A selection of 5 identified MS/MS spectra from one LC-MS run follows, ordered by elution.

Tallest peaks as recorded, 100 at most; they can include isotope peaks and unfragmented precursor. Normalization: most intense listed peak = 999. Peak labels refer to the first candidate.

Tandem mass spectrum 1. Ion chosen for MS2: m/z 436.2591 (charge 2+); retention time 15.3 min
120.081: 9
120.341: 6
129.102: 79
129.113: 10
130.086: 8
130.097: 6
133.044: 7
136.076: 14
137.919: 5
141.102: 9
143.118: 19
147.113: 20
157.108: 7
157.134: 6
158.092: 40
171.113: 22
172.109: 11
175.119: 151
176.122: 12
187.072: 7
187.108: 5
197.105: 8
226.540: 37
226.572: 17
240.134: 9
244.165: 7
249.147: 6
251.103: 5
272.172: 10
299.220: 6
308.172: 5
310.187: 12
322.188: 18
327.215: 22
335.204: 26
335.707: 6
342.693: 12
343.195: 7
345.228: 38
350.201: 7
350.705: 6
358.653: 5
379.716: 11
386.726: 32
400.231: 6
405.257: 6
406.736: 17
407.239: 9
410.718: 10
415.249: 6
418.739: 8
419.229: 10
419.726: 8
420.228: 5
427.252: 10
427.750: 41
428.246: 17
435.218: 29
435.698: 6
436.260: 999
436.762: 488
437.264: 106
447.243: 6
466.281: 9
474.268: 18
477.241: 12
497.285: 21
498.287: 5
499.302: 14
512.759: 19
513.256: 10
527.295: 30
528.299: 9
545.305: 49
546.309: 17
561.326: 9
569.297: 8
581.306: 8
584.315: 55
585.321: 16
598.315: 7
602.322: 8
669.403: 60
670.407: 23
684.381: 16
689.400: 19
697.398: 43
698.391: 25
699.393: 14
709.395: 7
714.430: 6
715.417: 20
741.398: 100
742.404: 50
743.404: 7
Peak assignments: 129.113 imm(R), 143.118 a2, 157.108 y1-H2O, 158.092 y1-NH3, 171.113 b2, 175.119 y1, 176.122 y1 isotope, 187.072 internal-EG, 299.220 a3, 310.187 b3-NH3, 327.215 b3, 342.693 y6-NH3++, 343.195 y6-NH3++ isotope, 345.228 y3, 379.716 y7++, 427.252 parent-H2O++, 427.750 parent-NH3++, 436.260 parent++, 436.762 parent++ isotope, 437.264 parent++ 2nd isotope, 474.268 y4, 499.302 a5, 527.295 b5, 528.299 b5 isotope, 545.305 y5, 546.309 y5 isotope, 584.315 b6, 585.321 b6 isotope, 669.403 a7, 670.407 a7 isotope, 684.381 y6-NH3, 697.398 b7, 741.398 y7-NH3, 742.404 y7-NH3 isotope, 743.404 y7-NH3 2nd isotope
Best hit: LGRAEGIR
Posterior probability: 99%
Mods: none
Bonds covered: 7 of 7
Source protein: Glucose-6-phosphate isomerase (pgi, H9UDI4)
Neutral mass: 870.504 Da

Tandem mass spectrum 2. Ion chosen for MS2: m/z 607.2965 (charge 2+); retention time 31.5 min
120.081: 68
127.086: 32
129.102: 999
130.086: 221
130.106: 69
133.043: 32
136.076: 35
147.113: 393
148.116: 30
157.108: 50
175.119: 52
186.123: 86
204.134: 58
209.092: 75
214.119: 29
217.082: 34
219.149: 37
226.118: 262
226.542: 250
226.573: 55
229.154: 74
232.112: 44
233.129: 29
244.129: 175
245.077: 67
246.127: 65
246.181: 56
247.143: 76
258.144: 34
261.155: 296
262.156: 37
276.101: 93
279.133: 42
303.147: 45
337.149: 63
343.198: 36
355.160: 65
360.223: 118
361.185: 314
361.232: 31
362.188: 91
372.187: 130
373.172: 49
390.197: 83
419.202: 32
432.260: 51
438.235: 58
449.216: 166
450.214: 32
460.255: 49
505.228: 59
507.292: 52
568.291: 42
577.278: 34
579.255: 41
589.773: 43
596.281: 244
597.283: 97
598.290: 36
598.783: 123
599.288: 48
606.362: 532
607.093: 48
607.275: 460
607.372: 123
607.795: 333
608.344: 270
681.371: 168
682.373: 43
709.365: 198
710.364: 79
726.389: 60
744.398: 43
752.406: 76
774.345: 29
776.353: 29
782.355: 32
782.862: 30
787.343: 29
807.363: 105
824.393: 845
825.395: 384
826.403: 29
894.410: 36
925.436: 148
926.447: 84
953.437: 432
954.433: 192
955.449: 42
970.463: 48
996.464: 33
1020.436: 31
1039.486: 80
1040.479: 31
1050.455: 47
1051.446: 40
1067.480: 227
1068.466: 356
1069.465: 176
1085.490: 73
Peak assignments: 120.081 imm(F), 129.102 y1-H2O, 130.086 y1-NH3, 130.106 y1-H2O isotope, 136.076 imm(Y), 147.113 y1, 148.116 y1 isotope, 217.082 internal-DE-CO, 244.129 y2-NH3, 245.077 internal-DE, 261.155 y2, 262.156 y2 isotope, 303.147 b2-NH3, 372.187 y3-H2O, 373.172 y3-NH3, 390.197 y3, 449.216 b3, 505.228 y4, 568.291 a4, 579.255 b4-NH3, 596.281 b4, 597.283 b4 isotope, 598.290 b4 2nd isotope, 598.783 parent-NH3++, 599.288 parent-NH3++ isotope, 681.371 a5, 682.373 a5 isotope, 709.365 b5, 710.364 b5 isotope, 807.363 b6-NH3, 824.393 b6, 825.395 b6 isotope, 826.403 b6 2nd isotope, 894.410 y7, 925.436 a7, 926.447 a7 isotope, 953.437 b7, 954.433 b7 isotope, 1039.486 a8, 1050.455 b8-NH3, 1067.480 b8
Best hit: RYEFIDENK
Posterior probability: 99%
Mods: none
Bonds covered: 7 of 8
Source protein: Dipeptidyl aminopeptidase/acylaminoacyl peptidase (Ferpe_1527, H9UDK2)
Neutral mass: 1212.578 Da

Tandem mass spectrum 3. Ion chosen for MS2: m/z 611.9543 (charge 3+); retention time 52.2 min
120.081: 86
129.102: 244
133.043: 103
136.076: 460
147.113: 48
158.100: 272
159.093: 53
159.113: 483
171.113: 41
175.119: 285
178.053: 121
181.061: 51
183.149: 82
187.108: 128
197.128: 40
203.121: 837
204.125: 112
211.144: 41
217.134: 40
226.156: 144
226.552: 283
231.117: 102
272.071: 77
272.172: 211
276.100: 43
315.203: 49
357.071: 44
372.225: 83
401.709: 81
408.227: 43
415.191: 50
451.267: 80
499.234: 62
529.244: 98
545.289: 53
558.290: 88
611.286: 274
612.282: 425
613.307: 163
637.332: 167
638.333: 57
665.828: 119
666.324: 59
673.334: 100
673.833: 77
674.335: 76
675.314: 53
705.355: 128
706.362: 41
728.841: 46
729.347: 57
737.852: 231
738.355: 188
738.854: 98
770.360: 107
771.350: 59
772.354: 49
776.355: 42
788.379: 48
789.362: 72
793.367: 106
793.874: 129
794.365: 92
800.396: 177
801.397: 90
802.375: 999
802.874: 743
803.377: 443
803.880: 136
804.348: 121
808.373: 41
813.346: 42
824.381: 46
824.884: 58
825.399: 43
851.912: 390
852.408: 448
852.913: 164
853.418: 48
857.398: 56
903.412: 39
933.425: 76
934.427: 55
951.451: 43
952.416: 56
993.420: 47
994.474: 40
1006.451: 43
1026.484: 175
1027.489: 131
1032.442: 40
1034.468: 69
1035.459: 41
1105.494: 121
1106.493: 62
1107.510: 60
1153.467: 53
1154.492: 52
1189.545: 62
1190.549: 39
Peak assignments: 136.076 imm(Y), 175.119 y1, 203.121 a2, 204.125 a2 isotope, 231.117 b2, 415.191 internal-EER, 451.267 y3, 637.332 y5, 638.333 y5 isotope, 673.334 y10++, 673.833 y10++ isotope, 674.335 y10++ 2nd isotope, 728.841 y11-H2O++, 729.347 y11-NH3++, 737.852 y11++, 738.355 y11++ isotope, 738.854 y11++ 2nd isotope, 793.367 y12-H2O++, 793.874 y12-NH3++, 800.396 y6, 801.397 y6 isotope, 802.375 y12++, 802.874 y12++ isotope, 803.377 y12++ 2nd isotope, 803.880 y12++ 3rd isotope, 808.373 b6, 851.912 y13++, 852.408 y13++ isotope, 852.913 y13++ 2nd isotope, 853.418 y13++ 3rd isotope, 1026.484 y8, 1027.489 y8 isotope, 1034.468 b8, 1189.545 y9, 1190.549 y9 isotope
Best hit: MVEERYPEYGEYIR
Posterior probability: 99%
Mods: none
Bonds covered: 10 of 13
Source protein: Haloacid dehalogenase superfamily protein, subfamily IA, variant 3 with third motif having DD or ED (Ferpe_0734, H9UBG1)
Neutral mass: 1832.841 Da

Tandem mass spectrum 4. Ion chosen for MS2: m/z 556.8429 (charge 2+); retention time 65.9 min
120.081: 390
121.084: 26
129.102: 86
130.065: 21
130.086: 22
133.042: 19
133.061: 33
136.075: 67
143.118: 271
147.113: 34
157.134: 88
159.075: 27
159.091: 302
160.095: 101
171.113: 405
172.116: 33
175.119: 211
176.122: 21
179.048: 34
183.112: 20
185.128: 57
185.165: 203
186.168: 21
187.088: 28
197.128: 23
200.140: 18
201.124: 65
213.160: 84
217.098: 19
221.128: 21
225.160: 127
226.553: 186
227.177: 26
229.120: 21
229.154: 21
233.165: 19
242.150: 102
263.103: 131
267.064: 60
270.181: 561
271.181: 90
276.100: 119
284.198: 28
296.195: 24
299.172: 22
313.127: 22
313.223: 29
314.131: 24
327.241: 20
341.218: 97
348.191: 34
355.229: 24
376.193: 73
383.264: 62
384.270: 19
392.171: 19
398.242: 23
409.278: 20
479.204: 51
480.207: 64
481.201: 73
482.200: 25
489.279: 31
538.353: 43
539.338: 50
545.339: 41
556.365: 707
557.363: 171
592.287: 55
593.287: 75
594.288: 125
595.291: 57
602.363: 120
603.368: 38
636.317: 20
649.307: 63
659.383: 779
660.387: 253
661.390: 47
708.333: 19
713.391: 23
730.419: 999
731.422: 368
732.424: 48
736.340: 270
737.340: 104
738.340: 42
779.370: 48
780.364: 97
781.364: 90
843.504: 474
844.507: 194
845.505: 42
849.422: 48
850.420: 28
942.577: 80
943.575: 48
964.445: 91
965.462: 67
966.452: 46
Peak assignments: 143.118 a2, 157.134 internal-IA-CO, 171.113 b2, 172.116 b2 isotope, 175.119 y1, 176.122 y1 isotope, 183.112 internal-SL-H2O, 185.128 internal-IA, 185.165 internal-IV-CO, 186.168 internal-IV-CO isotope, 201.124 internal-SL, 213.160 internal-IV, 227.177 internal-LL, 242.150 internal-IAG, 270.181 b3, 284.198 internal-VIA, 299.172 internal-IAGG, 341.218 internal-VIAG, 383.264 b4, 384.270 b4 isotope, 545.339 y5, 602.363 y6, 603.368 y6 isotope, 659.383 y7, 660.387 y7 isotope, 661.390 y7 2nd isotope, 713.391 y8-NH3, 730.419 y8, 731.422 y8 isotope, 732.424 y8 2nd isotope, 843.504 y9, 844.507 y9 isotope, 845.505 y9 2nd isotope, 942.577 y10, 943.575 y10 isotope
Best hit: GIVIAGGGSLLR
Posterior probability: 99%
Mods: none
Bonds covered: 7 of 11
Source protein: Cell shape-determining protein MreB (mreB, H9U9P1)
Neutral mass: 1111.671 Da

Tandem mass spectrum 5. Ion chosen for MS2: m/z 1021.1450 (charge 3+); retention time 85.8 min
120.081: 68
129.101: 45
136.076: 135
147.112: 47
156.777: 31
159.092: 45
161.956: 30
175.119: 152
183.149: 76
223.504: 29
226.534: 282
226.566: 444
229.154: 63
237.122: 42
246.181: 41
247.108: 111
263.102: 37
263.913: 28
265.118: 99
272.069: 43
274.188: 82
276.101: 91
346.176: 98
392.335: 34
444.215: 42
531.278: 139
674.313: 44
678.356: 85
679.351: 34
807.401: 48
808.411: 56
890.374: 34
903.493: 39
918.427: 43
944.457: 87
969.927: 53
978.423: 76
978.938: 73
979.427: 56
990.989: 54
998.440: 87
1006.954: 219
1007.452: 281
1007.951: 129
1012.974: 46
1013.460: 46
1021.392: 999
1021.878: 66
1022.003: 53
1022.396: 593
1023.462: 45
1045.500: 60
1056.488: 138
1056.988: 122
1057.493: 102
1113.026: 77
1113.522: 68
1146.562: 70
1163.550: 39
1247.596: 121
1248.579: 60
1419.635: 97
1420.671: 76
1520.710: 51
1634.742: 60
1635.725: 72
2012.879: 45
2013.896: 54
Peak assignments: 120.081 imm(F), 136.076 imm(Y), 159.092 imm(W), 175.119 y1, 237.122 a2, 247.108 b2-H2O, 265.118 b2, 274.188 y2, 346.176 b3-H2O, 531.278 y5, 678.356 y6, 807.401 y7, 944.457 y8, 969.927 y18-NH3++, 978.423 y18++, 998.440 y19-NH3++, 1006.954 y19++, 1007.452 y19++ isotope, 1007.951 y19++ 2nd isotope, 1045.500 y9, 1056.488 y20++, 1056.988 y20++ isotope, 1057.493 y20++ 2nd isotope, 1113.026 y21++, 1113.522 y21++ isotope, 1146.562 y10, 1163.550 b11, 1247.596 y11, 1419.635 y13, 1520.710 y14, 1634.742 y15, 2012.879 y19, 2013.896 y19 isotope
Best hit: YTVADWTIVGGTYNTGDTTTHEFGAEVR
Posterior probability: 99%
Mods: none
Bonds covered: 18 of 27
Source protein: Uncharacterized protein (Ferpe_1924, H9UEN0)
Neutral mass: 3060.413 Da

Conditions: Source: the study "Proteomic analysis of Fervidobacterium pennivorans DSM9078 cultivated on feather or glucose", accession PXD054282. Biological source: Fervidobacterium pennivorans DSM 9078. Recorded for this sample: strain: DSM 9078; genome: CP003260. Digestion: trypsin. Data acquired on Orbitrap Exploris 480.